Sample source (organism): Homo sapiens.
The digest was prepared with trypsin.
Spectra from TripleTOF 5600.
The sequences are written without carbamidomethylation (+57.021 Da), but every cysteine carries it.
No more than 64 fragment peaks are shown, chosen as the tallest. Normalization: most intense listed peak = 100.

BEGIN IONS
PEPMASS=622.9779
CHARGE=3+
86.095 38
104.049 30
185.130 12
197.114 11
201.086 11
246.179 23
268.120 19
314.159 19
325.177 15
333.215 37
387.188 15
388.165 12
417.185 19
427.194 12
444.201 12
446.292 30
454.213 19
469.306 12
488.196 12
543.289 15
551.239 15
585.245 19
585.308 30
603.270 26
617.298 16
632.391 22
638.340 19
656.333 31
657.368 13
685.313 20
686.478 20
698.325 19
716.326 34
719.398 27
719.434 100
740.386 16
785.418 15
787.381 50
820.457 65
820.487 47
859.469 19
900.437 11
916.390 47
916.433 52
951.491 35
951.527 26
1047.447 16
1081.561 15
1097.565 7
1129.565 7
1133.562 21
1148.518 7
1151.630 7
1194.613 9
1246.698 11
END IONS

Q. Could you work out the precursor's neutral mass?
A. 1865.912 Da, i.e. (m/z − 1.00728) × 3.

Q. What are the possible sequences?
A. MPTSWLAEMTSSVISVK - very high

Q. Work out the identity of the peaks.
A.
246.179 → y2
333.215 → y3
446.292 → y4
632.391 → y6
719.434 → y7
820.487 → y8
951.527 → y9
417.185 → b4
603.270 → b5
787.381 → b7
916.433 → b8
1047.447 → b9
1148.518 → b10
1246.698 → y12-H2O
585.245 → b5-H2O
698.325 → b6-H2O
617.298 → prec-NH3 3+
185.130 → int. LA
585.308 → int. PTSWL
86.095 → immonium L/I